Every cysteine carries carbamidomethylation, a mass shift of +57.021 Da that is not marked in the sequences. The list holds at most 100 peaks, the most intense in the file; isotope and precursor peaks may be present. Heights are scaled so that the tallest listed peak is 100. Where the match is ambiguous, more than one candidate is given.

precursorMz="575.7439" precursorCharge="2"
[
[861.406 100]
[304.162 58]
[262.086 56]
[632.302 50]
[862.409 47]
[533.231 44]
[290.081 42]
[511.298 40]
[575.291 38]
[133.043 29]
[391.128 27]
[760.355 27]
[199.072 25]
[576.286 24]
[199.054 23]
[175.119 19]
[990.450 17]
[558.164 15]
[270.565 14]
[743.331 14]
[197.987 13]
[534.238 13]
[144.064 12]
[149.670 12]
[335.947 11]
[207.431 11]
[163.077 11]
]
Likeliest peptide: CETQVNDER [99%]
Modified residues: only the fixed ones; Chemical formula: C43H71N15O20S; Backbone bonds with an ion: 7 of 8; Precursor neutral mass: 1149.473 Da; Residues whose order the peaks leave open: N6-D7
Annotation:
- a1, 133.043
- y1, 175.119
- a2, 262.086
- b2, 290.081
- y2, 304.162
- b3, 391.128
- y4, 533.231
- y4 isotope, 534.238
- y5, 632.302
- y6-NH3, 743.331
- y6, 760.355
- y7, 861.406
- y7 isotope, 862.409
- y8, 990.450

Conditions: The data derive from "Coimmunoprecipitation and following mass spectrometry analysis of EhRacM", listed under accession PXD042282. organism=Entamoeba histolytica HM-1:IMSS. Conditions of this sample: strain: HM-1:IMSS; material: trophozoites; genotype: empty vector (pEhEx-HA mock); treatment: DSP crosslinking; medium: BIS medium; extract: anti-HA co-immunoprecipitation eluate. enzyme=trypsin. The instrument used was Orbitrap Fusion Lumos.